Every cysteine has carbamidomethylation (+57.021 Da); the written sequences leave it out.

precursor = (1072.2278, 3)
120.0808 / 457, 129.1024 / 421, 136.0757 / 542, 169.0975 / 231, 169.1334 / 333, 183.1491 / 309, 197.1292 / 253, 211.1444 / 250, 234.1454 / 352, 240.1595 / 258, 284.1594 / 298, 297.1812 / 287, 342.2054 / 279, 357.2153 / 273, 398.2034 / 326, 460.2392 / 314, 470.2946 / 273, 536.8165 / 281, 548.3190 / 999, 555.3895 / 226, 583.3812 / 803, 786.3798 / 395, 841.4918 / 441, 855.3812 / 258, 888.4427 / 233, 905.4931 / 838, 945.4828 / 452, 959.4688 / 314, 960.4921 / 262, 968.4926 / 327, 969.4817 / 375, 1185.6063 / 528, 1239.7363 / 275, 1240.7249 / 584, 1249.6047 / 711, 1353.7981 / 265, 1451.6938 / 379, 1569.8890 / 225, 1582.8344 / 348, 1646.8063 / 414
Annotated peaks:
- y4, 548.3190
- y7, 905.4931
- y10, 1249.6047
- y14, 1646.8063
- b3, 357.2153
- b4, 470.2946
- b5, 583.3812
- y7-CH4SO, 841.4918
- y10-CH4SO, 1185.6063
- a5, 555.3895
- PVS internal, 284.1594
- PVSN internal, 398.2034
- immonium F, 120.0808
- immonium Y, 136.0757
Shortlist: {"KDILLPFQGQLDSIPVSNPSCPM[Oxidation]IPLYR": "very likely"}
Modified residues: oxidation on M23; Formula: C145H232N36O42S2; Precursor error: +1.5 ppm; Intensity explained: 46%; Backbone bonds with an ion: 7 of 27; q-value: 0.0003; Source protein: Carboxypeptidase M (CPM, P14384); Location: 390-417; Species: Homo sapiens

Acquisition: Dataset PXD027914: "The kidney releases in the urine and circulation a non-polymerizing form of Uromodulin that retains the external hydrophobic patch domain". This one is from Homo sapiens. The sample: material: urine; method: Orbitrap Exploris 480, FAIMS 3 compensation voltages, 180 min gradient. Protease: trypsin. Fragmentation was carried out by HCD.